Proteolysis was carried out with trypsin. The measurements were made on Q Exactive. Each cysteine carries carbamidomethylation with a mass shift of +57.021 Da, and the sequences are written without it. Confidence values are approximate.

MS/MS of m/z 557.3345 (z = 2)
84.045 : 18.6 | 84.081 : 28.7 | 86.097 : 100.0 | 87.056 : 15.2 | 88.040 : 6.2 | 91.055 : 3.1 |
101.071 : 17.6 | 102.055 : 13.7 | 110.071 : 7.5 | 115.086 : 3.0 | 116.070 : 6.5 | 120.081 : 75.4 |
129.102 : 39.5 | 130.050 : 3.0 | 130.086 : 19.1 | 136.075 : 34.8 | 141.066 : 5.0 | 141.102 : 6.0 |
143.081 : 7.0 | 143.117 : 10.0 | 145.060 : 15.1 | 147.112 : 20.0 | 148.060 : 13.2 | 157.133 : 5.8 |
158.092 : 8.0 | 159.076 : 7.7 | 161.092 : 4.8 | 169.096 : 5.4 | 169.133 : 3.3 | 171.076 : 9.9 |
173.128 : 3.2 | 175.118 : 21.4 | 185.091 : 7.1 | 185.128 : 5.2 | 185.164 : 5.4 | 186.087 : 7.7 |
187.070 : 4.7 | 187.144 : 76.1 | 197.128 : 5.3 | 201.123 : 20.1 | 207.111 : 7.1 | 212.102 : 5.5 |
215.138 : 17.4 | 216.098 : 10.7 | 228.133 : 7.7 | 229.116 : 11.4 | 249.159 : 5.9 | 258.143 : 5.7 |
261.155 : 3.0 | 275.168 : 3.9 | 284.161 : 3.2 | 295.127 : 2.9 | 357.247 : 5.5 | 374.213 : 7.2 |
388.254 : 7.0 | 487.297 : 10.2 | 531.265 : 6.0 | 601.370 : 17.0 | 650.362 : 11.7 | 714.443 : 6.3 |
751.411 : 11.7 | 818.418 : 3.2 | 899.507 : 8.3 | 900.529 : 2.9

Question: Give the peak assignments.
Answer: 84.045 = immonium Q-NH3 | 84.081 = immonium K-NH3 | 86.097 = immonium L/I | 87.056 = immonium N | 101.071 = immonium Q | 129.102 = y1-H2O | 130.086 = y1-NH3 | 147.112 = y1 | 187.144 = a2 | 197.128 = b2-H2O | 215.138 = b2 | 258.143 = y2-NH3 | 275.168 = y2 | 388.254 = y3 | 714.443 = y6

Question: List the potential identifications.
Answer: TLNAVQVLQK (0.99)

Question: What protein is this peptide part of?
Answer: Uncharacterized protein (PANT1444_LOCUS8244, A0A7S0EFY5), residues 417 to 426.

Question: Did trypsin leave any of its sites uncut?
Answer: No site was missed.

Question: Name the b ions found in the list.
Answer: b2.

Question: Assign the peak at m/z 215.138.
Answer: Ion: b2. m/z: 215.138. Corresponds to the first 2 residues (TL), charge 1+.